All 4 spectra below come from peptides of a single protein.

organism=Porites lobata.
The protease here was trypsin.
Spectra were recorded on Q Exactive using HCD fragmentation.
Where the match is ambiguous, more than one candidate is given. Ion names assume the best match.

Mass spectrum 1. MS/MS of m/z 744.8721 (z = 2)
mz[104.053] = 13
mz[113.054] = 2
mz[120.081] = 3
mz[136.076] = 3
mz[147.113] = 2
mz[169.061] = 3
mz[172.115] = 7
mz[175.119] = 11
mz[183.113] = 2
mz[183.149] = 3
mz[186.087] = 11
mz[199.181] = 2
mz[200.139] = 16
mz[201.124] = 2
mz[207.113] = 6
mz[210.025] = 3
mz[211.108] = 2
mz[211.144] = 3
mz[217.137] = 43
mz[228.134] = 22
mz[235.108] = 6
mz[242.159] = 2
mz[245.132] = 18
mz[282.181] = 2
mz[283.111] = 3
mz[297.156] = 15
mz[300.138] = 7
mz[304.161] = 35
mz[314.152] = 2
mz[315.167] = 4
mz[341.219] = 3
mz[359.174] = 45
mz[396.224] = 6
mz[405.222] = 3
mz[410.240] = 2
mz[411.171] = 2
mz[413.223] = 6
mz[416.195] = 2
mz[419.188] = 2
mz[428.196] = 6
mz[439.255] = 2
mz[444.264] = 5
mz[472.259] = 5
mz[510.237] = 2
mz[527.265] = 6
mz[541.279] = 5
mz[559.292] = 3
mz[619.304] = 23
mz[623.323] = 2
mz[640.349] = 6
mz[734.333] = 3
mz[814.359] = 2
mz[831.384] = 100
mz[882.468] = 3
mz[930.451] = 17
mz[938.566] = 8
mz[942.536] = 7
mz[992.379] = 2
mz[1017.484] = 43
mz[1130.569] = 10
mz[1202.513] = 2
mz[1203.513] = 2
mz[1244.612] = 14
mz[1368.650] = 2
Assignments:
y1: 175.119
y2: 304.161
y3: 419.188
y5: 619.304
y6: 734.333
y7: 831.384
y7++: 416.195
y8: 930.451
y9: 1017.484
y10: 1130.569
y11: 1244.612
b2: 245.132
b3: 359.174
b4: 472.259
b5: 559.292
y7-NH3: 814.359
b5-H2O: 541.279
b6-H2O: 640.349
a2: 217.137
a4: 444.264
int. LS-H2O: 183.113
int. IN-CO: 200.139
int. LS: 201.124
int. IN: 228.134
int. NLS-H2O: 297.156
int. NLS: 315.167
int. INL: 341.219
imm(M): 104.053
Hits:
1. MINLSVPDTVDER - 0.99

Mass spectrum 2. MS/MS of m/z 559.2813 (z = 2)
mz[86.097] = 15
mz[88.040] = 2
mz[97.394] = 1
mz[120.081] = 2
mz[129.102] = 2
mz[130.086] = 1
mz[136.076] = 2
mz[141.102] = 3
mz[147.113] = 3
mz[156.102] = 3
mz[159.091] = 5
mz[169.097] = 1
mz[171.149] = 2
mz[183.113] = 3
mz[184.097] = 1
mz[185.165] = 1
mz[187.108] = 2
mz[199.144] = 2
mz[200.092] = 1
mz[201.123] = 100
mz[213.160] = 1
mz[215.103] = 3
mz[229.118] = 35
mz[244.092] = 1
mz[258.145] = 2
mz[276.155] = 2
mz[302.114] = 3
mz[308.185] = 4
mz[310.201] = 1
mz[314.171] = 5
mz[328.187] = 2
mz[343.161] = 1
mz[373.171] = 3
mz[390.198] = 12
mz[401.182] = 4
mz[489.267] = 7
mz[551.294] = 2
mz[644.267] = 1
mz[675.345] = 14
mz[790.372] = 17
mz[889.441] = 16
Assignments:
y1: 147.113
y2: 276.155
y3: 390.198
y4: 489.267
y5: 675.345
y6: 790.372
y7: 889.441
b2: 229.118
b3: 328.187
y1-H2O: 129.102
y1-NH3: 130.086
y2-H2O: 258.145
y3-NH3: 373.171
a1: 88.040
a2: 201.123
int. IV-CO: 185.165
int. VD-CO: 187.108
int. IV: 213.160
int. VD: 215.103
int. NE: 244.092
int. DW: 302.114
int. VNE: 343.161
int. VDW: 401.182
imm(L/I): 86.097
imm(W): 159.091
Hits:
1. DIVDWVNEK - 0.99

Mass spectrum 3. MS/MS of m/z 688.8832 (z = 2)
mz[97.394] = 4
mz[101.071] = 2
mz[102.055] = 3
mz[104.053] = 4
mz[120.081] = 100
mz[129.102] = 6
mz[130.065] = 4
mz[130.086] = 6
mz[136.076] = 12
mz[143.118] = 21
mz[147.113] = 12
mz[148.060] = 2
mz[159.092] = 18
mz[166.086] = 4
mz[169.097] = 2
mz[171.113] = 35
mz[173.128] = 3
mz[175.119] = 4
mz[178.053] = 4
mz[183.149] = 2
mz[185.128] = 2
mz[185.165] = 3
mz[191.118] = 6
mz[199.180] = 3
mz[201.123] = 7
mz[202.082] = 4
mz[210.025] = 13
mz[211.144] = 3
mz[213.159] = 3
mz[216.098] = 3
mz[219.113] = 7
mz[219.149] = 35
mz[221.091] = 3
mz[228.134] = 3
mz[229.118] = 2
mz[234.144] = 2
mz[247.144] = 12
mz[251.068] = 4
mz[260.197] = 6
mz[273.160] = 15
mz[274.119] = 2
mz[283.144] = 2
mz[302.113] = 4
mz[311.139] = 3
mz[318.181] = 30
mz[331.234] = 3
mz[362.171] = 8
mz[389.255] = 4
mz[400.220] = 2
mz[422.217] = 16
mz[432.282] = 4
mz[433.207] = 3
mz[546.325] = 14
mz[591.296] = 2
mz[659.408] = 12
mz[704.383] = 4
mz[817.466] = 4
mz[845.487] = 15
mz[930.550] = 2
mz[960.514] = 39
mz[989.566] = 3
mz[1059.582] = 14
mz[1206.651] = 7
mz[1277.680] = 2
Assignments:
y1: 147.113
y2: 260.197
y3: 331.234
y4: 432.282
y5: 546.325
y6: 659.408
y7: 845.487
y8: 960.514
y9: 1059.582
y10: 1206.651
y11: 1277.680
b2: 171.113
b3: 318.181
y1-H2O: 129.102
y1-NH3: 130.086
a2: 143.118
int. AL: 185.128
int. AF-CO: 191.118
int. NT: 216.098
int. AF: 219.113
int. FV-CO: 219.149
int. IN: 228.134
int. FV: 247.144
int. DW-CO: 274.119
int. DW: 302.113
int. FVD: 362.171
int. INTA: 400.220
int. AFVD: 433.207
imm(F): 120.081
imm(W): 159.092
Hits:
1. VAFVDWINTALK - 0.99

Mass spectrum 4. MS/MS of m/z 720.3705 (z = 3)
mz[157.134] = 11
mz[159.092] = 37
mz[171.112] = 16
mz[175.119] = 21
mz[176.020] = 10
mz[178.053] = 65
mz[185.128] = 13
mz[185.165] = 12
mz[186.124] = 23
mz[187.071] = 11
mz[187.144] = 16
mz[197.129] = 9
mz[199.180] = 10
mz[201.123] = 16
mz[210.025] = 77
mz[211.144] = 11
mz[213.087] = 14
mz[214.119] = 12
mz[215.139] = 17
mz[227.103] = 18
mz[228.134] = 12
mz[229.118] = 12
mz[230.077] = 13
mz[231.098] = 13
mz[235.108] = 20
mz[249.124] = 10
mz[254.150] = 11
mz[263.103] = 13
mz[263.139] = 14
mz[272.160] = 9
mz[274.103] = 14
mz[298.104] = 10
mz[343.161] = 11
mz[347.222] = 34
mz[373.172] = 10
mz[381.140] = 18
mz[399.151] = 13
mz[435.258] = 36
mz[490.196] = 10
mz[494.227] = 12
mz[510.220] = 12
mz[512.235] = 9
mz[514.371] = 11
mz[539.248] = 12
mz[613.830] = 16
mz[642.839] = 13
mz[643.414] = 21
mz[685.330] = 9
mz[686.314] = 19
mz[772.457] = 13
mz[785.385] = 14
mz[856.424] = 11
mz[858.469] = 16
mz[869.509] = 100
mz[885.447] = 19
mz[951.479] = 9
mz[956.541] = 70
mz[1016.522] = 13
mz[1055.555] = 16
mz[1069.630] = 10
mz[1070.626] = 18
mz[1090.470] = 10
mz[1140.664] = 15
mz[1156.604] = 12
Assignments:
y1: 175.119
y4: 514.371
y5: 643.414
y6: 772.457
y7: 869.509
y7++: 435.258
y8: 956.541
y9: 1069.630
y10: 1140.664
b2: 187.071
b10: 1090.470
b3-H2O: 298.104
b4-H2O: 399.151
b5-H2O: 512.235
int. ALS-H2O: 254.150
int. ALS: 272.160
int. IND: 343.161
int. NDLM[Oxidation]: 490.196
Hits:
1. EGETINDLM[Oxidation]ALSPEEILLR - 0.99

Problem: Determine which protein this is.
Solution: Plastin-3 (PLOB_00006418, A0ABN8N8U2).

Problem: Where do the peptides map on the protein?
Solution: VAFVDWINTALK (675-686), MINLSVPDTVDER (717-729), EGETINDLMALSPEEILLR (809-827), DIVDWVNEK (1070-1078).

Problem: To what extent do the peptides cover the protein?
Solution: 5% of the sequence (53 out of 1176 residues).